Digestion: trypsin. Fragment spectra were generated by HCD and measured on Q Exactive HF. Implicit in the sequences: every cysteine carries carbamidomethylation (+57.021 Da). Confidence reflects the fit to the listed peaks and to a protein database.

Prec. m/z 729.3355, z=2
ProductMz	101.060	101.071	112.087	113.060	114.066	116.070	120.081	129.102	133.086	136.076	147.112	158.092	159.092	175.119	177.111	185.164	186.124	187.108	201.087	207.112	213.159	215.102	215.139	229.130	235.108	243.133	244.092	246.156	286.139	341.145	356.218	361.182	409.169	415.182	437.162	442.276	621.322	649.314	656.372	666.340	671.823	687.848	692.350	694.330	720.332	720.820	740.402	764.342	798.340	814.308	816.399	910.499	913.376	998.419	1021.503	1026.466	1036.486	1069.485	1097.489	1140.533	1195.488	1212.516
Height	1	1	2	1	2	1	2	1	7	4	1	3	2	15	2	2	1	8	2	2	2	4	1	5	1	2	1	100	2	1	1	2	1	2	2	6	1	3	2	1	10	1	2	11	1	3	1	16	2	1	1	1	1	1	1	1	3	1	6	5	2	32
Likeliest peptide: DVAELVDWFDAR and a sodium ion in place of a proton (+21.982 Da), position not fixed by the fragments, 0.90
Marked peaks: y1 at 175.12, y2 at 246.16, y3 at 361.18, y5 at 694.33, y8 at 1021.50, y11(2+) at 671.82, b2 at 215.10, b3 at 286.14, b4 at 437.16, b6 at 649.31, b7 at 764.34, b9 at 1097.49, b10 at 1212.52, y1-NH3 at 158.09, y2-NH3 at 229.13, a2 at 187.11, a4 at 409.17, a6 at 621.32, prec-H2O(2+) at 720.33, prec-NH3(2+) at 720.82, LV-CO internal at 185.16, LV internal at 213.16, immonium R-NH3 at 112.09, immonium F at 120.08, immonium W at 159.09